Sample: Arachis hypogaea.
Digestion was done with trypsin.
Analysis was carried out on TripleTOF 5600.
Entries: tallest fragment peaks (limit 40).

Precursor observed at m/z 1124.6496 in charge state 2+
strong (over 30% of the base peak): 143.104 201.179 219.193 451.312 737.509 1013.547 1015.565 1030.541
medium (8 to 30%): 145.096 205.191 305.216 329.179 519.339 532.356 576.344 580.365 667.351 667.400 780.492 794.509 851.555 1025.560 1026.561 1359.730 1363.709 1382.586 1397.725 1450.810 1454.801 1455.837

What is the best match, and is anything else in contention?
[iTRAQ8plex]-K[iTRAQ8plex]GGPQFGSTISEK[iTRAQ8plex]
Chance of being right: 99%
Other contenders: -

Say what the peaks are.
451.31  y1 +K[iTRAQ8plex]
580.37  y2 +E
667.40  y3 +S
780.49  y4 +I
1025.56  y7 +GST
1454.80  y11
737.51  b1 +[iTRAQ8plex]-K[iTRAQ8plex]
851.56  b3 +GG
1450.81  b9-H2O
305.22  whole tag

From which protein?
NAD-dependent epimerase/dehydratase domain-containing protein (Ahy_B02g058827, A0A445AFH3), residues 378 to 390.

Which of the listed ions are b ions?
b1 and b3.

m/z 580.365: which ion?
The annotation at m/z 580.365 is y2, which stands for the last 2 residues (EK), charge 1+.